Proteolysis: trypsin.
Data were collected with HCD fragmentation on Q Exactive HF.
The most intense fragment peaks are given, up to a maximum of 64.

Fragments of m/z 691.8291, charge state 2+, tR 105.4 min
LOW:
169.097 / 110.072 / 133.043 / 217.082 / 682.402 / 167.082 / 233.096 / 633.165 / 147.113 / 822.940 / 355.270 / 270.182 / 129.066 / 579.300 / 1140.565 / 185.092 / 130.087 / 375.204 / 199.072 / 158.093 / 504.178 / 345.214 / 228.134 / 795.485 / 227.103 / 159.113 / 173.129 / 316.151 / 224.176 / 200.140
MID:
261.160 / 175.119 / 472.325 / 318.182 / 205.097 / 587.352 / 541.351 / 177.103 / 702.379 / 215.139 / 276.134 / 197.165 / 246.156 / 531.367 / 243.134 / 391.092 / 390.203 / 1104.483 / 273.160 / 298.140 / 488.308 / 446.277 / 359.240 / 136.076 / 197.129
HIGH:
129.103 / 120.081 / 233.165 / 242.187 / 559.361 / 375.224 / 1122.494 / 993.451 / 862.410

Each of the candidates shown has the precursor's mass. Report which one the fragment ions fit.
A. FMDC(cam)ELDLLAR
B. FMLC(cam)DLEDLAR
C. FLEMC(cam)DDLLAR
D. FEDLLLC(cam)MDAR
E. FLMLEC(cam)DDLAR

C = FLEMC(cam)DDLLAR. The b and y ions that match come to 5 for A, 3 for B, 11 for C, 2 for D and 5 for E.

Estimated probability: 99%
Fragment ions: y1 (175.119) | y2 (246.156) | y3 (359.240) | y4 (472.325) | y5 (587.352) | y6 (702.379) | y7 (862.410) | y8 (993.451) | y9 (1122.494) | b2 (261.160) | b3 (390.203) | y1-NH3 (158.093) | y9-H2O (1104.483) | a2 (233.165) | internal LE-CO (215.139) | internal LE (243.134) | internal C(cam)DD (391.092) | internal C(cam)DDL (504.178) | imm(F) (120.081) | imm(C(cam)) (133.043)